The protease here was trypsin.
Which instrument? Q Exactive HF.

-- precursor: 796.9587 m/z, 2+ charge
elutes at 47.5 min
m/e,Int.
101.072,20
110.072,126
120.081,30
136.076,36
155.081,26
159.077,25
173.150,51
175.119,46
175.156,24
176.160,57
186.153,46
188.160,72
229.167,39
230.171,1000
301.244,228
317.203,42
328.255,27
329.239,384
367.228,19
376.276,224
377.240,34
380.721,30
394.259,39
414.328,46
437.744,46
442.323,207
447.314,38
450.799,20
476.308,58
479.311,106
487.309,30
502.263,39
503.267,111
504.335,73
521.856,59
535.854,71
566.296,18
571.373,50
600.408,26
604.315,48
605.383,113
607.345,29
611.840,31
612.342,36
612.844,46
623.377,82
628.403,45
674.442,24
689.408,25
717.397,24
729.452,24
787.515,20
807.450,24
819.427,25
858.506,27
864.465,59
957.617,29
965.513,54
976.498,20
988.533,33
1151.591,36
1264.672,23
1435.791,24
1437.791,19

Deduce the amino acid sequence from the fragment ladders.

Neutral precursor mass: 1591.903 Da, from m/z 796.9587 at charge 2+.

Reading from the C-terminal end, the y series starts at water plus a proton (19.018):
y1 376.276: +357.258 = K(+229.16)
y2 504.335: +128.059 = Q
y3 605.383: +101.048 = T
y5 807.450: +202.067 = perhaps A + M, or D + S (order unknown)
y6 864.465: +57.015 = G
y7 965.513: +101.048 = T
y8 1151.591: +186.078 = W
y9 1264.672: +113.081 = L/I
Subtract the last y ion from the whole peptide (MH+): 328.24 = V with the terminal +229.16

The b ions, taken from the N-terminus, build up from a proton (1.007):
b1 329.239: +328.232 = V with the terminal +229.16
b2 442.323: +113.084 = L/I
b3 628.403: +186.080 = W
b4 729.452: +101.049 = T
b 988.533: +259.081 = perhaps C(+57.02) + V, or M + Q (order unknown)
Last b ion to MH+ minus water: 586.37 = a stretch that the mass alone does not identify

Combined: (+229.16)-VLWTG[202.067 Da]TQK(+229.16). These steps give only the mass of each gap. Read L as L or I.

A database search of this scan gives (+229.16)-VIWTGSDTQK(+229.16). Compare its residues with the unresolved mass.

Gap 202.067 -> SD (202.059)
Its calculated mass is 1591.898 Da, and the precursor gives 1591.903.

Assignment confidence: secure, 99%
Ion assignments:
| m/z | ion |
|---|---|
| 101.072 | Imm-Q |
| 230.171 | cleaved tag |
| 301.244 | a1 |
| 329.239 | b1 |
| 376.276 | y1 |
| 414.328 | a2 |
| 442.323 | b2 |
| 487.309 | y2-NH3 |
| 504.335 | y2 |
| 600.408 | a3 |
| 605.383 | y3 |
| 628.403 | b3 |
| 729.452 | b4 |
| 807.450 | y5 |
| 864.465 | y6 |
| 965.513 | y7 |
| 988.533 | b7 |
| 1151.591 | y8 |
| 1264.672 | y9 |